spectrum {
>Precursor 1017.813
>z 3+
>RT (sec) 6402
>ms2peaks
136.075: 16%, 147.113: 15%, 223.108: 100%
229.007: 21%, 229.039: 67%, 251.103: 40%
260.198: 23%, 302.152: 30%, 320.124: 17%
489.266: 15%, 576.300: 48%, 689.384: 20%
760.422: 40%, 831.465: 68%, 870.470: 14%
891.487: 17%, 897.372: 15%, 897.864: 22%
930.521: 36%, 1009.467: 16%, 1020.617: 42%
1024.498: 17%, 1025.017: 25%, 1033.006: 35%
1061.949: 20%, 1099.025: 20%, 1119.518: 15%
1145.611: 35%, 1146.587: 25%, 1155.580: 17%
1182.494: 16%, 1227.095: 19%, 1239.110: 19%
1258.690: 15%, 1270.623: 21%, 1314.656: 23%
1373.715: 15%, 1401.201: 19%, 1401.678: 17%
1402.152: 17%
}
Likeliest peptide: SYSSSSGSLMPSLENLDLSQVAAISNDLK with a potassium ion in place of a proton (+37.956 Da) (unlocalised) [highly likely]
Protein match: Neurofilament light polypeptide (NEFL, P07196)
Protein's organism: Homo sapiens
Interpreted peaks:
223.108,a2+
831.465,y8+
576.300,y5+
251.103,b2+
760.422,y7+
930.521,y9+
1145.611,y11+
1033.006,y19++
260.198,y2+
1270.623,y24++
689.384,y6+
1227.095,y23++
1024.498,y19-NH3++
320.124,b3-H2O+
136.075,imm. Y
1258.690,y12+
489.266,y4+
1373.715,y13+
147.113,y1+

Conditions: The sample derives from Homo sapiens. Sample details: material: frontal cortex; clinical group: Alzheimer's disease. The digestion used trypsin. Instrument used: Orbitrap Eclipse. Fragmentation used: HCD.